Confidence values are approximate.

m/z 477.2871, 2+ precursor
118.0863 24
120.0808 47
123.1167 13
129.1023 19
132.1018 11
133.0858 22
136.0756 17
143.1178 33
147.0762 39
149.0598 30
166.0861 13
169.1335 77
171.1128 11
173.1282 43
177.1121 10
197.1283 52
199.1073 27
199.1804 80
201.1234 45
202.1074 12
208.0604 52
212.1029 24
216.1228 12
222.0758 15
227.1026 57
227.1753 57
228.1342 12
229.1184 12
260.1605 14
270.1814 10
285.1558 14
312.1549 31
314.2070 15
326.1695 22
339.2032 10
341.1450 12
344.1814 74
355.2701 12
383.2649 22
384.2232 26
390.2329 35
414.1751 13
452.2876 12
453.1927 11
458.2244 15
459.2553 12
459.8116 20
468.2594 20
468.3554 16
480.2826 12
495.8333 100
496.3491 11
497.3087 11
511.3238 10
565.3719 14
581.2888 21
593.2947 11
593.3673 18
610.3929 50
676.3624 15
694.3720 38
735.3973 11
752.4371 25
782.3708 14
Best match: LLVGLNPEV, 99%
Calculated mass: 952.5593 Da
Precursor error: +0.3 ppm
Cleavages seen: 5 of 8
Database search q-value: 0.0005
Species: Homo sapiens
Observed mass: 952.560 Da
Residues the ladder does not order: V3-G4, P7-E8
Explained peaks: 118.0863 (y1), 344.1814 (y3), 458.2244 (y4), 227.1753 (b2), 383.2649 (b4), 496.3491 (b5), 610.3929 (b6), 229.1184 (y2-18), 326.1695 (y3-18), 593.3673 (b6-17), 199.1804 (a2), 355.2701 (a4), 468.3554 (a5), 270.1814 (int(LVG)), 285.1558 (int(GLN)), 341.1450 (int(NPE)), 384.2232 (int(VGLN))

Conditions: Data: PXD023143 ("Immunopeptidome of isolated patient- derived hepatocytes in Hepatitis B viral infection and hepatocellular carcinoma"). This sample is of Homo sapiens origin. Sample conditions: extract: HLA-I bound peptides (immunoprecipitation). Protease digestion: not performed. Precursors were fragmented using HCD; instrument: Orbitrap Fusion Lumos.